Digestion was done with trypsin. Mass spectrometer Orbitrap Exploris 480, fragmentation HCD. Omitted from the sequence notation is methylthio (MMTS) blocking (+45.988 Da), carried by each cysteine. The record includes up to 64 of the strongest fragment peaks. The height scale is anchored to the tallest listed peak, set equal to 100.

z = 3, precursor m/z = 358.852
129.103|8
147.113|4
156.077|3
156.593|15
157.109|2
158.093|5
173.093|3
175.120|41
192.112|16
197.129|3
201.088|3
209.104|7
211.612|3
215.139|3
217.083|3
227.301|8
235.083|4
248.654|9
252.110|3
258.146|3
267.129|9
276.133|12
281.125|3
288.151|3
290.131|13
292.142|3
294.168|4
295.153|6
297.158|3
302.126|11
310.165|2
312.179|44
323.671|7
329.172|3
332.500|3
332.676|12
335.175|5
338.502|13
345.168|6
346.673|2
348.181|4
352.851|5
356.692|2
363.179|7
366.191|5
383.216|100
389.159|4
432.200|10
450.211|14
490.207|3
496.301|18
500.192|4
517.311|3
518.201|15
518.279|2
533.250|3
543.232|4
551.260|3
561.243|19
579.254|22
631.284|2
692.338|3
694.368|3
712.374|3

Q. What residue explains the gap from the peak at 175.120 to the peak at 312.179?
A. The match is histidine (H): gap 137.059, residue mass 137.059.

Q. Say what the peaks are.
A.
175.120 → y1
312.179 → y2
156.593 → y2²⁺
712.374 → y6
356.692 → y6²⁺
363.179 → b3
450.211 → b4
157.109 → y1-H2O
158.093 → y1-NH3
294.168 → y2-H2O
295.153 → y2-NH3
694.368 → y6-H2O
348.181 → y6-NH3²⁺
345.168 → b3-H2O
432.200 → b4-H2O
352.851 → parent-H2O³⁺

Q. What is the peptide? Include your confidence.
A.
1. HQPSALEHR (prob. 90%)

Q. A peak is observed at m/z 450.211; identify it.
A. At m/z 450.211: b4, corresponding to the first 4 residues (HQPS), charge 1+.